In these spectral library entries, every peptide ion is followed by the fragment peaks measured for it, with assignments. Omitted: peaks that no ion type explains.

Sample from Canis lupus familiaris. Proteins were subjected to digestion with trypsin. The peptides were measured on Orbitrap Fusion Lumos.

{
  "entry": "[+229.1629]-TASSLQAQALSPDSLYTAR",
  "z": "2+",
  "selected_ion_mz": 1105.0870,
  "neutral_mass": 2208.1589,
  "moz": [710.384,817.463,576.320,1087.596,230.170,1016.558,689.404,402.255,1193.616,888.500,489.288,922.465,331.218,1392.717,1009.495,1200.681,1520.771,1321.679,175.119,558.308,661.408,1122.577,303.223,548.327,671.392,300.119,789.470,374.259,1720.880,1807.917,1287.716,1633.842,1096.083,158.092,1304.644,510.269,1303.664,988.562,1878.968,200.103,282.108,493.242,623.350],
  "intensity": [1.000,0.573,0.448,0.428,0.407,0.395,0.344,0.333,0.327,0.324,0.324,0.269,0.267,0.263,0.254,0.241,0.234,0.206,0.181,0.154,0.153,0.139,0.136,0.134,0.128,0.126,0.124,0.119,0.112,0.106,0.104,0.103,0.098,0.090,0.089,0.072,0.064,0.063,0.060,0.057,0.056,0.052,0.051],
  "label": ["y6","b6","b4","b9","whole tag","b8","b5","b2","y11","b7","b3","y8","b1","y13","y9","b10","y14","y12","y1","b4-H2O","a5","y10","a1","a4","b5-H2O","internal-SPD","a6","a2","y16","y17","b11","y15","precursor-H2O²⁺","y1-NH3","y12-NH3","y4","y12-H2O","a8","y18","internal-QA","internal-SPD-H2O","y4-NH3","y5"]
}
Conf.: confident, 99%

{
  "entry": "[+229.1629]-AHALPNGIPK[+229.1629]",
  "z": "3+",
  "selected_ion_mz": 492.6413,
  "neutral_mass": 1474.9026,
  "moz": [473.328,230.170,509.304,622.387,376.276,269.124,438.266,219.636,212.102,445.755,110.071,311.696,237.167,594.392,255.155,301.207,643.440],
  "intensity": [1.000,0.557,0.522,0.476,0.371,0.357,0.311,0.118,0.113,0.110,0.082,0.076,0.071,0.070,0.069,0.066,0.051],
  "label": ["y2","whole tag","b3","b4","y1","internal-PNG","b2","b2²⁺","internal-PN","b7²⁺","H immonium","b4²⁺","y2²⁺","a4","b3²⁺","b1","y4"]
}
Conf.: confident, 99%

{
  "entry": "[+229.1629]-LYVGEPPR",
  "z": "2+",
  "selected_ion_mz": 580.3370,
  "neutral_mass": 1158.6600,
  "moz": [791.451,230.170,369.224,352.198,343.254,662.408,175.119,817.422,763.458,506.319,255.145,605.386,315.259,654.361,136.075,272.172,555.292,577.393,888.497,571.338,351.216],
  "intensity": [1.000,0.991,0.888,0.461,0.407,0.400,0.376,0.276,0.260,0.246,0.199,0.149,0.148,0.115,0.096,0.084,0.075,0.071,0.069,0.066,0.059],
  "label": ["b5","whole tag","y3","y3-NH3","b1","b4","y1","y7","a5","b2","y2-NH3","b3","a1","y6","Y immonium","y2","y5","a3","b6","precursor-H2O²⁺","y3-H2O"]
}
Conf.: confident, 99%

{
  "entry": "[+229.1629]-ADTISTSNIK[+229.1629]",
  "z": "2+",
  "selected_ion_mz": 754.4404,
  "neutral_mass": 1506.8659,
  "moz": [230.171,416.236,376.277,517.284,878.520,630.368,1019.525,301.208,745.437,1092.655,602.375,717.403,489.362,273.214,690.440,1132.608,818.451,1207.681,603.401,489.289,791.487,991.610,1001.512,887.472,790.460],
  "intensity": [1.000,0.607,0.440,0.390,0.376,0.271,0.253,0.217,0.217,0.197,0.164,0.156,0.152,0.142,0.141,0.134,0.132,0.108,0.100,0.098,0.090,0.079,0.074,0.068,0.058],
  "label": ["whole tag","b2","y1","b3","y6","b4","b8","b1","precursor-H2O²⁺","y8","a4","b5","y2","a1","y4","b9","b6","y9","y3","a3","y5","y7","b8-H2O","b7-H2O","a6"]
}
Conf.: confident, 99%

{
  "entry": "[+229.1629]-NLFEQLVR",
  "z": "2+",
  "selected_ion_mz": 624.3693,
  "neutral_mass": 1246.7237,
  "moz": [733.409,861.466,230.170,175.119,604.365,344.213,457.297,974.552,791.439,904.523,515.330,120.080,705.413,257.161,158.093,429.305,316.219,615.856,101.071],
  "intensity": [1.000,0.863,0.729,0.697,0.545,0.473,0.408,0.399,0.295,0.294,0.281,0.212,0.206,0.200,0.193,0.168,0.160,0.151,0.122],
  "label": ["b4","b5","whole tag","y1","b3","b1","b2","b6","y6","y7","y4","F immonium","a4","y2-NH3","y1-NH3","a2","a1","precursor-NH3²⁺","Q immonium"]
}
Conf.: confident, 99%

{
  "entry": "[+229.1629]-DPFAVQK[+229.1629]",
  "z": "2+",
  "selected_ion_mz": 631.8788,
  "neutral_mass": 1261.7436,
  "moz": [230.170,345.197,376.276,504.337,918.564,603.401,660.356,120.081,442.248],
  "intensity": [1.000,0.967,0.492,0.335,0.219,0.175,0.160,0.110,0.094],
  "label": ["whole tag","b1","y1","y2","y6","y3","b4","F immonium","b2"]
}
Conf.: probable, 90%